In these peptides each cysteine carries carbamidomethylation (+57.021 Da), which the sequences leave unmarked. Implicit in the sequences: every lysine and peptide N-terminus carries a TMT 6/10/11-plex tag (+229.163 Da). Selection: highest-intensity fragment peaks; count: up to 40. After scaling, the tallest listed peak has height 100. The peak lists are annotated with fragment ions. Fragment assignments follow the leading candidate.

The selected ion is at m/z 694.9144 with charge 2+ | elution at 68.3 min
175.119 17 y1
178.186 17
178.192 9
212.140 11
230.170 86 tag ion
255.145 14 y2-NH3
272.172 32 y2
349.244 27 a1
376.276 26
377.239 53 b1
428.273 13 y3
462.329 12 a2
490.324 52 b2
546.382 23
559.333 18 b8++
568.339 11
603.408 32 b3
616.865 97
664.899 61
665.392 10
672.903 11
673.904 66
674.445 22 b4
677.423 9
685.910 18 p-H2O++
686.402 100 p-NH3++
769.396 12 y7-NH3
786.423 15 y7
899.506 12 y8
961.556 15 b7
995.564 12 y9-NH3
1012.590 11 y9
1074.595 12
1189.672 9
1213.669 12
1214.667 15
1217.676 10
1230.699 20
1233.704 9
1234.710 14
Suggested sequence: FLIATGERPR
P(correct): 99%
Modified residues: only the fixed ones; Precursor mass error: +0.3 ppm; Matched intensity: 56%; Backbone bonds with an ion: 7 of 9; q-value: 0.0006; Source protein: Thioredoxin reductase 1, cytoplasmic (TXNRD1, Q16881); Residues: 307-316; Organism: Homo sapiens; Observed mass: 1387.814 Da; Stretches of unproven order: T5-E7

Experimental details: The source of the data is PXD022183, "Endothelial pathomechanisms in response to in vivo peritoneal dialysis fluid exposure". The sample originates from Homo sapiens. The protein sample was treated with trypsin for digestion. Fragmentation: HCD; instrument: Q Exactive.